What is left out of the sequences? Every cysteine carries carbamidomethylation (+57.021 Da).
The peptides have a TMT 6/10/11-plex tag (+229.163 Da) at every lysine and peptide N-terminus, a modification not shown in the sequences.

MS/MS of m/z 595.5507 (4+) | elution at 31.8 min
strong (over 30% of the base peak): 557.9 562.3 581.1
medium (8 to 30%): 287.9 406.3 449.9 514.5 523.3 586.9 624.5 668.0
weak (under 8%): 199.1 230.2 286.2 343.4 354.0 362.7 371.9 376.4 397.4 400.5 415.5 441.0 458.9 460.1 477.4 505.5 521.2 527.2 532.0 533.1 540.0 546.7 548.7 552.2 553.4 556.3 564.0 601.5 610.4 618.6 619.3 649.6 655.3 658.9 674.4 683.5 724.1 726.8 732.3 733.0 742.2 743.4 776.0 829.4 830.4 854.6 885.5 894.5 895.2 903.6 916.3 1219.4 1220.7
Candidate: LPQSSSSESSPPS(+79.97)PQPTK (98%)
Mods: phosphorylation on S13 | Formula: C93[13C]8H166N23[15N]2O38P | Monoisotopic mass: 2378.1772 Da | Precursor mass error: -1.5 ppm | Backbone bonds with an ion: 8 of 17 | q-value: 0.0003 | Protein's organism: Homo sapiens | Residues whose order the peaks leave open: L1-S4, P11-Q15, T17-K18
Peak labels:
mz,ion
581.1,y8²⁺
557.9,b9-H2O²⁺
668.0,y10²⁺
624.5,y9²⁺
287.9,y3²⁺
406.3,b6-H2O²⁺
523.3,b8²⁺ or y7-H2O²⁺
449.9,b7-H2O²⁺
829.4,b6
610.4,b10²⁺
776.0,y12²⁺
732.3,y11²⁺
477.4,y2
894.5,b15-H2O²⁺
556.3,y3-H2O
655.3,b4
830.4,b6 iso1

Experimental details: The sample was sourced from Homo sapiens. Recorded for this sample: strain: HEK293T; material: cells; extract: phosphopeptide enrichment (Fe-NTA); fraction: 5. Digestion of the proteins employed trypsin. MS/MS on Orbitrap Fusion Lumos, fragmentation by CID. Fragment masses are of low resolution, good to about 0.5 m/z.